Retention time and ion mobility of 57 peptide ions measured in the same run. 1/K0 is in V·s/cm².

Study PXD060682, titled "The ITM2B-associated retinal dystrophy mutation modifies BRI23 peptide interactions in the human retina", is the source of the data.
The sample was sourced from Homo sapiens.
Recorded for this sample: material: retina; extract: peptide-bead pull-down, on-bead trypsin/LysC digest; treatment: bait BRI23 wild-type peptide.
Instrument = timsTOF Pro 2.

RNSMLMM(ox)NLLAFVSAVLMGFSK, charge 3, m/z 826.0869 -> 1/K0 1.087, RT 42.6 min
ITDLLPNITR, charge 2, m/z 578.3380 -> 1/K0 0.901, RT 32.2 min
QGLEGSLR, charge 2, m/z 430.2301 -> 1/K0 0.781, RT 12.5 min
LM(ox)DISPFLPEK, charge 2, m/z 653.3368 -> 1/K0 0.951, RT 37.4 min
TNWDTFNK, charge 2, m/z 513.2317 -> 1/K0 0.836, RT 19.0 min
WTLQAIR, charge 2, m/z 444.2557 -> 1/K0 0.791, RT 28.1 min
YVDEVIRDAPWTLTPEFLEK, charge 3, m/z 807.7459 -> 1/K0 1.042, RT 41.6 min
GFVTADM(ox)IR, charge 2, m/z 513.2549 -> 1/K0 0.854, RT 26.6 min
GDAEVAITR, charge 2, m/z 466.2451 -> 1/K0 0.799, RT 11.3 min
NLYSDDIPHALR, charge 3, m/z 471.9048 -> 1/K0 0.825, RT 24.8 min
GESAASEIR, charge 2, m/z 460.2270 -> 1/K0 0.796, RT 7.9 min
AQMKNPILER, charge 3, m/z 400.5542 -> 1/K0 0.754, RT 15.4 min
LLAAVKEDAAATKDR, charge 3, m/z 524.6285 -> 1/K0 0.849, RT 12.0 min
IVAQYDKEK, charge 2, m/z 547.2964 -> 1/K0 0.893, RT 7.2 min
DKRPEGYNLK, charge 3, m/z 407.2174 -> 1/K0 0.777, RT 8.1 min
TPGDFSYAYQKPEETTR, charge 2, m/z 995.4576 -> 1/K0 1.179, RT 18.8 min
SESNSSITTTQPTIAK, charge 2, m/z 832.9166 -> 1/K0 1.063, RT 13.8 min
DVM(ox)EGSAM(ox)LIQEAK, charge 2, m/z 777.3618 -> 1/K0 1.052, RT 31.7 min
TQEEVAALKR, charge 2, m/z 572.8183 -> 1/K0 0.906, RT 10.1 min
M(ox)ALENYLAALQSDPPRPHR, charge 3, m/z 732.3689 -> 1/K0 0.990, RT 36.8 min
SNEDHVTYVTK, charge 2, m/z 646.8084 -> 1/K0 0.927, RT 8.5 min
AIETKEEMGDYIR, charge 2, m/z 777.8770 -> 1/K0 1.059, RT 18.7 min
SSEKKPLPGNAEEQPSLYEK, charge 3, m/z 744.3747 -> 1/K0 0.936, RT 13.6 min
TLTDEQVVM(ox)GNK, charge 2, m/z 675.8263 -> 1/K0 0.966, RT 18.0 min
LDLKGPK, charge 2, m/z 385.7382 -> 1/K0 0.769, RT 10.2 min
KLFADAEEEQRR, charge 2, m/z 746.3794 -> 1/K0 1.042, RT 10.6 min
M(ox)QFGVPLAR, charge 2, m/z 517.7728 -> 1/K0 0.874, RT 30.1 min
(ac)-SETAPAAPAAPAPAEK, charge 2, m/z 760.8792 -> 1/K0 1.065, RT 15.4 min
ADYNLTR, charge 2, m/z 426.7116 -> 1/K0 0.776, RT 11.2 min
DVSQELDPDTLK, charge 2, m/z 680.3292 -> 1/K0 0.964, RT 23.4 min
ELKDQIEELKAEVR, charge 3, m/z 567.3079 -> 1/K0 0.857, RT 28.7 min
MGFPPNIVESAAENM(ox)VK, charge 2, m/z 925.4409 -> 1/K0 1.143, RT 40.9 min
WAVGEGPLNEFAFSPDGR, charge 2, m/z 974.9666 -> 1/K0 1.131, RT 39.7 min
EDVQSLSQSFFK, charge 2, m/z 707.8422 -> 1/K0 0.994, RT 34.2 min
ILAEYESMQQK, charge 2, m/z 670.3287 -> 1/K0 0.971, RT 18.1 min
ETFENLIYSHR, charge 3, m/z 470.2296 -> 1/K0 0.761, RT 29.9 min
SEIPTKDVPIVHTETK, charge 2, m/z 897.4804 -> 1/K0 1.111, RT 17.5 min
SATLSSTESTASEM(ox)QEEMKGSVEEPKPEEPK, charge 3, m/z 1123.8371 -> 1/K0 1.197, RT 26.5 min
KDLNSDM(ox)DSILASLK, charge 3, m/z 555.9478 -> 1/K0 0.824, RT 38.6 min
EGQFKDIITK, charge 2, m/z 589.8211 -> 1/K0 0.918, RT 17.2 min
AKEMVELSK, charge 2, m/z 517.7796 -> 1/K0 0.829, RT 10.6 min
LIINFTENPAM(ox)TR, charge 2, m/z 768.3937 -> 1/K0 1.045, RT 32.4 min
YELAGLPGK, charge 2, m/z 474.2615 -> 1/K0 0.815, RT 22.5 min
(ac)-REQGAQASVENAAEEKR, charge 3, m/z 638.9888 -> 1/K0 0.855, RT 4.9 min
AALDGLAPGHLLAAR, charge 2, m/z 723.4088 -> 1/K0 1.074, RT 31.1 min
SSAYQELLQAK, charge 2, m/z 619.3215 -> 1/K0 0.945, RT 26.4 min
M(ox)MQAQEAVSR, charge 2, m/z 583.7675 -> 1/K0 0.893, RT 10.7 min
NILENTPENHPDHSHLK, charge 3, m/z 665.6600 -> 1/K0 0.905, RT 11.0 min
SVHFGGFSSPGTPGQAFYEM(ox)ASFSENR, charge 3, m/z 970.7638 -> 1/K0 1.030, RT 40.4 min
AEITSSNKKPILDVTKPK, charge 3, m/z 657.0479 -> 1/K0 0.951, RT 13.4 min
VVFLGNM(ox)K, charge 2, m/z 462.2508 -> 1/K0 0.794, RT 18.6 min
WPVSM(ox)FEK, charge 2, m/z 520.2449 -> 1/K0 0.852, RT 24.6 min
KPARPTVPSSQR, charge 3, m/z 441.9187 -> 1/K0 0.773, RT 6.2 min
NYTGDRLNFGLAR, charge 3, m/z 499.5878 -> 1/K0 0.783, RT 25.0 min
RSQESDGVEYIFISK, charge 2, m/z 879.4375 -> 1/K0 1.102, RT 29.5 min
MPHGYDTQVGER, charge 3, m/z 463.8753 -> 1/K0 0.766, RT 10.8 min
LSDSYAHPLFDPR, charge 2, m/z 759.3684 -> 1/K0 1.090, RT 25.1 min